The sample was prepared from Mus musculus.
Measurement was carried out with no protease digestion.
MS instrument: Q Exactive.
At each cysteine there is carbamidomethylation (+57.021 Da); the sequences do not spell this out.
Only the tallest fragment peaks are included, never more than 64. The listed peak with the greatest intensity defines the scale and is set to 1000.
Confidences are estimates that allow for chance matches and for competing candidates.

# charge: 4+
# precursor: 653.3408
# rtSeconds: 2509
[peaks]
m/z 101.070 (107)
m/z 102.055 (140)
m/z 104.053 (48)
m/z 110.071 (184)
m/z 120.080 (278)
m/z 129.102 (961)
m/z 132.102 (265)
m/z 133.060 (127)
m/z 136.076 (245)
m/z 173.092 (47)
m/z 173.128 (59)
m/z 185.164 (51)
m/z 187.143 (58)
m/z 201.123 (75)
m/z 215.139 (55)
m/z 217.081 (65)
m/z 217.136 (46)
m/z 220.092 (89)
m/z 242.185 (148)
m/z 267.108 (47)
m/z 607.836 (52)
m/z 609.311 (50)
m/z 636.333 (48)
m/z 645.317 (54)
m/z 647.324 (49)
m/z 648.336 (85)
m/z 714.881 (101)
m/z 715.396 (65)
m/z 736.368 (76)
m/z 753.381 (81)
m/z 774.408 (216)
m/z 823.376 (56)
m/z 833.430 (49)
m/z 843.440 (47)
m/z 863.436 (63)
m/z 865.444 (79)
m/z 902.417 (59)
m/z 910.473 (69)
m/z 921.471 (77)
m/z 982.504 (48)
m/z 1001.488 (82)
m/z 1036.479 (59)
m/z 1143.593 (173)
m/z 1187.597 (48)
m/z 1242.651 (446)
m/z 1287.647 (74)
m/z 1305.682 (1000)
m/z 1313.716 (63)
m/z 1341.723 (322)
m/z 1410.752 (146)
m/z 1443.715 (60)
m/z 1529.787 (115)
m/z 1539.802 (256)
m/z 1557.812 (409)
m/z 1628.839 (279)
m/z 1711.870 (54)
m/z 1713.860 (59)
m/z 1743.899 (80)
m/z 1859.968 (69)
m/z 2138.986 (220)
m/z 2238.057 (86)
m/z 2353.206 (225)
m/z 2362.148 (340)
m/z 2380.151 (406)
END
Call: IKTIETRDGEVVSEATQQQHEVL
P(correct): 99%
PTMs: none; Chemical formula: C110H184N32O41; Monoisotopic mass: 2609.3297 Da; Precursor error: +1.7 ppm; Matched intensity: 46%; Cleavages seen: 11 of 22; Taxon: Mus musculus; Measured neutral mass: 2609.334 Da; Order not fixed by the main ion series: I1-K2, T3-E10, Q18-E21
Matched peaks:
| m/z | ion |
|---|---|
| 101.070 | immonium Q |
| 102.055 | immonium E |
| 110.071 | immonium H |
| 132.102 | y1 |
| 173.092 | int(AT) |
| 187.143 | int(TI-28) |
| 215.139 | int(TI) |
| 217.081 | int(SE) |
| 242.185 | b2 |
| 267.108 | int(HE) |
| 714.881 | b13^2 |
| 736.368 | y6-17 |
| 753.381 | y6 |
| 863.436 | y7-18 |
| 865.444 | b16^2 |
| 982.504 | y8 |
| 1036.479 | y9-17 |
| 1143.593 | b10 |
| 1242.651 | b11 |
| 1341.723 | b12 |
| 1410.752 | b13-18 |
| 1539.802 | b14-18 |
| 1557.812 | b14 |
| 1628.839 | b15 |
| 1711.870 | b16-18 |
| 2362.148 | b21-18 |
| 2380.151 | b21 |